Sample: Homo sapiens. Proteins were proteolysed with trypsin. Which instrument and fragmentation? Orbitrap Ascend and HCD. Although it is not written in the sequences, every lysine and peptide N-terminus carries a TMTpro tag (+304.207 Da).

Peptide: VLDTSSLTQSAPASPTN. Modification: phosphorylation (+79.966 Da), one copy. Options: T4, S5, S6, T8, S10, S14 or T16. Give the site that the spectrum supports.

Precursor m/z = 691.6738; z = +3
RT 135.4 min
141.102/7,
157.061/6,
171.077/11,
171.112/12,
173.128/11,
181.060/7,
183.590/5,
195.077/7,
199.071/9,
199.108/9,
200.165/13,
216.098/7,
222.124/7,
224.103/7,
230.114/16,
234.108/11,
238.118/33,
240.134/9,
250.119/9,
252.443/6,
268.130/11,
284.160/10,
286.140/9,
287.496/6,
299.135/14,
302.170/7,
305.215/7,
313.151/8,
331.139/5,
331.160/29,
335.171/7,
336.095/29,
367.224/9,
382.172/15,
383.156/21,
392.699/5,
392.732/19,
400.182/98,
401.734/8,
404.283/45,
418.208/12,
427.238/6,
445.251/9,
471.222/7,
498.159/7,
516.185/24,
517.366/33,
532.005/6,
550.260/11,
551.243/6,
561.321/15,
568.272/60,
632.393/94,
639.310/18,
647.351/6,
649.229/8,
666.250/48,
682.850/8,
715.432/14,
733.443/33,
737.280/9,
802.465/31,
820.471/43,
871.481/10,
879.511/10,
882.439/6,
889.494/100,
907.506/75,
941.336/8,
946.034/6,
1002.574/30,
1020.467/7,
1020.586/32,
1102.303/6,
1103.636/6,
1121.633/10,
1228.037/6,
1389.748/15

Assigned site S14: VLDTSSLTQSAPAS(+79.97)PTN. For y2 at 234.108 and y3 at 331.160, S14 gives a match and placement on T16 gives none. Compatible with y4 at 498.159, y6 at 666.250 and y7 at 737.280: S14. Not compatible: S10. Agreement with y6 at 666.250, y7 at 737.280 and b8 at 1121.633 is found for S14 but not for T8.

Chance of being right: 0.99
Peak labels: 234.108 is y2; 331.160 is y3; 498.159 is y4; 666.250 is y6; 737.280 is y7; 404.283 is b1; 517.366 is b2; 632.393 is b3; 733.443 is b4; 820.471 is b5; 907.506 is b6; 1020.586 is b7; 1121.633 is b8; 216.098 is y2-H2O; 313.151 is y3-H2O; 400.182 is y4-H3PO4; 471.222 is y5-H3PO4; 568.272 is y6-H3PO4; 639.310 is y7-H3PO4; 715.432 is b4-H2O; 802.465 is b5-H2O; 889.494 is b6-H2O; 1002.574 is b7-H2O; 1389.748 is b11-H2O; 879.511 is a6; 171.112 is int(PT-CO); 199.108 is int(PT); 230.114 is int(TQ); 240.134 is int(APA); 284.160 is int(SLT-H2O); 302.170 is int(SLT); 336.095 is int(PAS(+79.97)); 305.215 is whole tag